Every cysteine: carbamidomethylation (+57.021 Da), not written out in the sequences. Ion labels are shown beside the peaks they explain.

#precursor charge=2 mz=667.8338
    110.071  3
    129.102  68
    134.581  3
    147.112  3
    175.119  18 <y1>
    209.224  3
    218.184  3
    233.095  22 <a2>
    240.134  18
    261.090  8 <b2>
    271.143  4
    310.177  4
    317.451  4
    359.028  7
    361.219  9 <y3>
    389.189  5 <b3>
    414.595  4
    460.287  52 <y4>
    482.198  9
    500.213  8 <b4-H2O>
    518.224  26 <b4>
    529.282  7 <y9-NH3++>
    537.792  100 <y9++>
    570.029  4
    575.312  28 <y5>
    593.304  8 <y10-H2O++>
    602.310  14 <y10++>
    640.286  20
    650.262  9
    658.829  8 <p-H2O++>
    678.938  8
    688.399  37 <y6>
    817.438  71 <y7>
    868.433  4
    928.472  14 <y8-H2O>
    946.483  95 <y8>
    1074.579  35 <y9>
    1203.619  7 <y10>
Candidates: {"MEKEELDVSVR": "firm"}
Formula: C55H95N15O21S | Monoisotopic mass: 1333.6548 Da | Error: -1.3 ppm | Species: Homo sapiens | Observed mass: 1333.653 Da | Residues the ladder does not order: S9-V10

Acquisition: The sample was prepared from Homo sapiens. Peptides were generated by digestion with trypsin. The fragments were produced by HCD.